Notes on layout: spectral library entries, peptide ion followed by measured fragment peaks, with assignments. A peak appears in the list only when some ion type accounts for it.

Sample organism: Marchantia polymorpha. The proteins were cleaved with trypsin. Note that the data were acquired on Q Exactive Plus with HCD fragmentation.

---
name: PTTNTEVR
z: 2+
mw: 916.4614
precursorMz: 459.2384
mass: [158.092,171.113,175.119,181.097,199.107,274.187,282.145,351.182,403.230,450.231,504.278,618.320,701.359,702.343,719.367,802.406,820.414]
abundance: [43,571,201,153,334,312,75,46,61,69,108,270,47,58,981,102,999]
assignment: ["y1-NH3","a2","y1","b2-H2O","b2","y2","b3-H2O","y6-H2O 2+","y3","prec-H2O 2+","y4","y5","y6-H2O","y6-NH3","y6","y7-H2O","y7"]
Probability: 0.99

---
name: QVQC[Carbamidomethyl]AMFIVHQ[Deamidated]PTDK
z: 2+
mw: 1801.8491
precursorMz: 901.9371
mass: [101.071,129.103,147.113,200.139,210.123,262.137,339.166,460.237,570.228,589.279,701.276,724.338,726.340,779.357,779.849,825.405,892.918,893.422,938.495,1085.547,1216.596,1287.635,1447.652]
abundance: [259,257,153,410,163,175,270,999,292,257,242,226,273,232,387,316,477,937,335,387,337,218,308]
assignment: ["a1","y1-H2O","y1","a2","b2-H2O","y2","b3-NH3","y4","b5-NH3","y5","b6-NH3","y12 2+","y6","y13-H2O 2+","y13-NH3 2+","y7","prec-H2O 2+","prec-NH3 2+","y8","y9","y10","y11","y12"]
Probability: 0.90

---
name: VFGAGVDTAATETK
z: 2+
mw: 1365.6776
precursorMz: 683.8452
mass: [120.081,129.102,147.113,186.087,205.096,219.149,247.144,248.161,276.134,285.156,304.165,377.203,404.229,432.222,478.249,549.289,620.326,634.308,721.371,836.399,935.461,992.487,1063.523,1102.537,1120.546,1267.604]
abundance: [716,149,126,63,104,999,339,115,74,85,493,60,134,62,121,139,110,77,226,537,144,546,136,74,863,70]
assignment: ["Imm-F","y1-H2O","y1","GAG internal","FG internal","a2","b2","y2","FGA internal","GAGV internal","b3","y3","a5","b5","y4","y5","y6","y13 2+","y7","y8","y9","y10","y11","y12-H2O","y12","y13"]
Probability: 0.99